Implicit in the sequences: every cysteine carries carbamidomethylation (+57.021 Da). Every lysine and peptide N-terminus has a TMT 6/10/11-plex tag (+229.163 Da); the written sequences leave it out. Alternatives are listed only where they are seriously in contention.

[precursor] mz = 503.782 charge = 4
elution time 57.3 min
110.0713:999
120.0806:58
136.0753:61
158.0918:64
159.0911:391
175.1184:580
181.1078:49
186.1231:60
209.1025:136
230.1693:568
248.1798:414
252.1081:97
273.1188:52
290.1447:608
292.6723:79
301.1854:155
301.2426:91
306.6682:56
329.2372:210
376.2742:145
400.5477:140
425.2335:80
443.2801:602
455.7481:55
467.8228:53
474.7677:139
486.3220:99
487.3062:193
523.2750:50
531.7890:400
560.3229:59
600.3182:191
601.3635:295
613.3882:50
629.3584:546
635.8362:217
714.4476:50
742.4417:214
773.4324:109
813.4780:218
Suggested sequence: VNWLAHNVSKDN[Deamidated]R
How sure: confident, 99%
Calculated monoisotopic mass: 2011.1005 Da | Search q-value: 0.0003 | Neutral mass: 2011.099 Da
Peak identities: imm(H) at 110.0713, y2 at 290.1447, b2 at 443.2801, y1 at 175.1184, cleaved tag at 230.1693, b3 at 629.3584, y7++ at 531.7890, imm(W) at 159.0911, a3 at 601.3635, b5 at 813.4780, y9++ at 635.8362, b4 at 742.4417, b1 at 329.2372, y8++ at 600.3182, y8+++ at 400.5477, y6++ at 474.7677, internal AH at 209.1025, internal HN at 252.1081, a1 at 301.2426, y5++ at 425.2335, y1-NH3 at 158.0918, internal SKD at 560.3229, y2-NH3 at 273.1188, y7-NH3++ at 523.2750, a4 at 714.4476, internal AH-CO at 181.1078

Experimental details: Species: Mus musculus. Affinity purification of biotin-tagged PI3K p110δ from primary mouse CD4+ T cells, compared with control purifications from BirA-only mice, identifies the p110δ interactome. Purifications from unstimulated and TCR-stimulated cells were compared, and the interactome of naïve CD4+ T cells was compared with that of IL-2-expanded T cell blasts. Three independent experiments were TMT10plex-labelled and pooled. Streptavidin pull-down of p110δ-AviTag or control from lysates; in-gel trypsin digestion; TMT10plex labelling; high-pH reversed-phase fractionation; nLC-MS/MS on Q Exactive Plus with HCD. Sample details: material: CD4+ T cell blasts; extract: streptavidin affinity purification; mixed: p110δ-AviTag vs control pull-down, unstimulated vs TCR-stimulated. Peptides were produced with trypsin as the protease. For these measurements the instrument was Q Exactive Plus and fragmentation was done by HCD.